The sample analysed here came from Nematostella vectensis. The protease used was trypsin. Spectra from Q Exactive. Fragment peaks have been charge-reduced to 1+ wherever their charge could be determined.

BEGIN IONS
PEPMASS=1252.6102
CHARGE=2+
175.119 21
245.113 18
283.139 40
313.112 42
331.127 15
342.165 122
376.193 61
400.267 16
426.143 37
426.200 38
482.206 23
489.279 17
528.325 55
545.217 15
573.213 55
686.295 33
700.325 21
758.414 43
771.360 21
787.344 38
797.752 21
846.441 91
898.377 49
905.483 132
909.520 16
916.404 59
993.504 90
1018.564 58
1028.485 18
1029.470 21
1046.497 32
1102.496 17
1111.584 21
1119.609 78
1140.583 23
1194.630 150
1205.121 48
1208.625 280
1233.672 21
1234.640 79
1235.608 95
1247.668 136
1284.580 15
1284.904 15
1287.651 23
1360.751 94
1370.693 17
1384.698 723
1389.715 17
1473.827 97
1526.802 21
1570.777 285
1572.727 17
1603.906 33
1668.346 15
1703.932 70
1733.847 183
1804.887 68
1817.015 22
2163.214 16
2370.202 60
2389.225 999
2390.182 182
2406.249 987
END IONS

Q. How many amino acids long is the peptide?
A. 24 residues.

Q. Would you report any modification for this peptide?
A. None.

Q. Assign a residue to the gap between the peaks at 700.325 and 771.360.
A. Measured gap 71.035 versus residue mass 71.037: a match to alanine (A).

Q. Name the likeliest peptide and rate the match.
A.
* DGGTIQQAYWPFFFGSGGVIGSGR (90%)

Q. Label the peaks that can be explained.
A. y1 175.119, y4 376.193, y5 489.279, y10 846.441, y11 993.504, y12 1140.583, y13 1287.651, y14 1384.698, y15 1570.777, y16 1733.847, y17 1804.887, b4 331.127, b7 700.325, b8 771.360, b4-H2O 313.112, b5-H2O 426.200, b9-H2O 916.404, b10-H2O 1102.496